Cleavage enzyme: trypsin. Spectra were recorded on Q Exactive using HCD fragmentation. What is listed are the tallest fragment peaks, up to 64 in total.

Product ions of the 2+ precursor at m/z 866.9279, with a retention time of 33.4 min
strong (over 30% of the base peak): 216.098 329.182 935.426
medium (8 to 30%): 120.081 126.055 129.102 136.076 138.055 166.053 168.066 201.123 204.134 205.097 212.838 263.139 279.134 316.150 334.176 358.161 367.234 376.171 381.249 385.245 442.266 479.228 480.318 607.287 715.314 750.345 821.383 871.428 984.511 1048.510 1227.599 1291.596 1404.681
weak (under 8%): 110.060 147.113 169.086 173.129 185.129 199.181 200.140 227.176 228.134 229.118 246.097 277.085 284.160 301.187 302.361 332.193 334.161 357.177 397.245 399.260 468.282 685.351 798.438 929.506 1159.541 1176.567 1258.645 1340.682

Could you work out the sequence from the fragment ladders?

Neutral precursor mass: 1731.841 Da, from m/z 866.9279 at charge 2+.

The y series goes from the C-terminus, and its starting value is water plus a proton (19.018):
y1 147.113: +128.095 = K
y2 204.134: +57.021 = G
y3 332.193: +128.059 = Q
y4 479.228: +147.035 = M(+15.99)
y5 607.287: +128.059 = Q
y6 750.345: +143.058 = E(+14.02)
y7 821.383: +71.038 = A
y8 935.426: +114.043 = N
y9 1048.510: +113.084 = L/I
y10 1176.567: +128.057 = Q
y11 1291.596: +115.029 = D
y12 1404.681: +113.085 = L/I
Subtracting the last y ion from MH+: 328.17 = a gap (residues unknown)

b-ion series, N-terminus onward, starting at 1.007 (a proton):
b2 216.098: +215.091 = possibly N + T, or Q + S
b3 329.182: +113.084 = L/I
b4 442.266: +113.084 = L/I
b6 685.351: +243.085 = possibly D + Q, or E + N, or G + W
b7 798.438: +113.087 = L/I

So far the sequence reads <gap 215.091>LLDQLNAE(me)QM(ox)QGK, with masses in place of the unread parts. L = Leu or Ile.

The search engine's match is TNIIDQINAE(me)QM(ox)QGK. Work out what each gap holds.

215.091: TN, 215.091 by calculation
Total: 1731.846 Da calculated, 1731.841 Da from the precursor.

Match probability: 0.90
Peak labels: y1-18 at 129.102; y1 at 147.113; int II-28 at 199.181; int NI-28 at 200.140; int ID-28 at 201.123; y2 at 204.134; b2 at 216.098; int II at 227.176; int NI at 228.134; int ID at 229.118; a3 at 301.187; b3 at 329.182; y3 at 332.193; int IDQ at 357.177; b4 at 442.266; y4 at 479.228; y5 at 607.287; b6 at 685.351; y6 at 750.345; b7 at 798.438; y7 at 821.383; y8-64 at 871.428; y8 at 935.426; y9-64 at 984.511; y9 at 1048.510; y10-17 at 1159.541; y10 at 1176.567; y11-64 at 1227.599; y11 at 1291.596; y12-64 at 1340.682; y12 at 1404.681